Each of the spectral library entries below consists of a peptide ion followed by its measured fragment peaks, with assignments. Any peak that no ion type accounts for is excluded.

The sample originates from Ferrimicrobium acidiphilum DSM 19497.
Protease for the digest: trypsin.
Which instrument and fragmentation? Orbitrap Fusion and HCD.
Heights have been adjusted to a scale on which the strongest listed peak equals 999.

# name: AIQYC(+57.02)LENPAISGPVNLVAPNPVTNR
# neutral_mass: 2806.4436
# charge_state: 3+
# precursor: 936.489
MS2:
MZ=313.190|INT=163 (b(3)),
MZ=399.217|INT=73 (y(7)++),
MZ=476.255|INT=73 (b(4)),
MZ=586.339|INT=108 (y(5)),
MZ=636.285|INT=65 (b(5)),
MZ=749.369|INT=84 (b(6)),
MZ=797.429|INT=990 (y(7)),
MZ=868.467|INT=999 (y(8)),
MZ=878.412|INT=145 (b(7)),
MZ=908.506|INT=86 (y(18)++),
MZ=967.536|INT=740 (y(9)),
MZ=992.454|INT=263 (b(8)),
MZ=1080.609|INT=138 (y(10)),
MZ=1160.543|INT=142 (b(10)),
MZ=1194.667|INT=142 (y(11)),
MZ=1273.631|INT=231 (b(11)),
MZ=1390.790|INT=108 (y(13)),
MZ=1399.670|INT=82 (b(13)-H2O),
MZ=1447.802|INT=129 (y(14)),
MZ=1534.851|INT=127 (y(15))
Confidence in the match: 99%

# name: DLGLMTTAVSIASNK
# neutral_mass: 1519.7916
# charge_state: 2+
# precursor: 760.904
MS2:
MZ=201.124|INT=100 (a(2)),
MZ=229.118|INT=162 (b(2)),
MZ=286.140|INT=694 (b(3)),
MZ=348.190|INT=125 (y(3)),
MZ=371.230|INT=221 (a(4)),
MZ=399.225|INT=232 (b(4)),
MZ=419.227|INT=174 (y(4)),
MZ=515.281|INT=144 (y(5)-NH3),
MZ=530.264|INT=128 (b(5)),
MZ=619.345|INT=221 (y(6)),
MZ=718.407|INT=233 (y(7)),
MZ=789.448|INT=232 (y(8)),
MZ=890.498|INT=428 (y(9)),
MZ=991.547|INT=842 (y(10)),
MZ=1104.573|INT=129 (y(11)-H2O),
MZ=1122.581|INT=999 (y(11)),
MZ=1292.674|INT=161 (y(13))
Confidence in the match: 99%

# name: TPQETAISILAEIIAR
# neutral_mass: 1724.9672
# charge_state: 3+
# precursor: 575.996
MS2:
MZ=175.120|INT=74 (y(1)),
MZ=246.158|INT=97 (y(2)),
MZ=359.239|INT=108 (y(3)),
MZ=472.324|INT=322 (y(4)),
MZ=601.368|INT=579 (y(5)),
MZ=628.299|INT=103 (b(6)),
MZ=672.406|INT=999 (y(6)),
MZ=741.381|INT=190 (b(7)),
MZ=785.490|INT=554 (y(7)),
MZ=810.402|INT=490 (b(8)-H2O),
MZ=828.416|INT=342 (b(8)),
MZ=923.487|INT=238 (b(9)-H2O),
MZ=941.501|INT=209 (b(9))
Confidence in the match: 99%